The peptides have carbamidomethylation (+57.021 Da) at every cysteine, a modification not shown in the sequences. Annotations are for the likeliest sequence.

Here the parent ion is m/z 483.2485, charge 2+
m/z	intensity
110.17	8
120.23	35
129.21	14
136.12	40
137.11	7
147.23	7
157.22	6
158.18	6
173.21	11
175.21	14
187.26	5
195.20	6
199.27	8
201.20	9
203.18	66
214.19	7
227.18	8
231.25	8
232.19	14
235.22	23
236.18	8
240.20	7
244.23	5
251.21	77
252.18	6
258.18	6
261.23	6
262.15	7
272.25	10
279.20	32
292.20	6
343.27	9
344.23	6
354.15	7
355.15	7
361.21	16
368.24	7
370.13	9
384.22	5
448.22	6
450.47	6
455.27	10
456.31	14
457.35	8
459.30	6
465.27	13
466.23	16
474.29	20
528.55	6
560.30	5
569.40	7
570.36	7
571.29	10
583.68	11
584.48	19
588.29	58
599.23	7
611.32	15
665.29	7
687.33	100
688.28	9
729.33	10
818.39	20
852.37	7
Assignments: y1 +R at 175.21 | y2 +G at 232.19 | y3 +E at 361.21 | y5 +NI at 588.29 | y6 +V at 687.33 | y7 +M at 818.39 | b2 +FM at 279.20 | y1-H2O at 157.22 | y1-NH3 at 158.18 | y2-H2O at 214.19 | y3-H2O at 343.27 | y4-H2O at 456.31 | y5-NH3 at 571.29 | b2-H2O at 261.23 | a2 at 251.21 | y6+i at 688.28
Putative peptide: FMVNIEGR
Estimated probability: 99%
Molecular formula: C42H68N12O12S
Theoretical neutral mass: 964.4800 Da
Explained intensity: 43%
Bond coverage: 6 of 7
Order taken from the database: N4-I5

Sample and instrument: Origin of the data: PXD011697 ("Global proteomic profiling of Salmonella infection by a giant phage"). The analysed material came from Salmonella phage SPN3US. The digesting enzyme was trypsin. Recorded on Orbitrap Fusion Lumos. Fragment m/z values are accurate only to about 0.5.